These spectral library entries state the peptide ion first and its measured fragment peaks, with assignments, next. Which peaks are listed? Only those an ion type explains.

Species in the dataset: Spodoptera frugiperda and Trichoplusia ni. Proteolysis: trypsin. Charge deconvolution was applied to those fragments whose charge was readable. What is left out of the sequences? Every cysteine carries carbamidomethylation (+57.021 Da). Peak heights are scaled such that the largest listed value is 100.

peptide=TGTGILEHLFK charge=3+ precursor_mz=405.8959
```text
[120.080,13] <imm(F)>
[129.102,18] <y_1-H2O>
[130.087,15] <y_1-NH3>
[131.081,60] <a_2>
[147.112,27] <y_1>
[159.076,53] <b_2>
[251.152,21] <HL internal>
[272.664,17] <y_4^2>
[294.183,24] <y_2>
[493.276,26] <ILEH internal>
[544.325,33] <y_4>
[673.361,19] <y_5>
[786.453,100] <y_6>
```
Confidence: 99%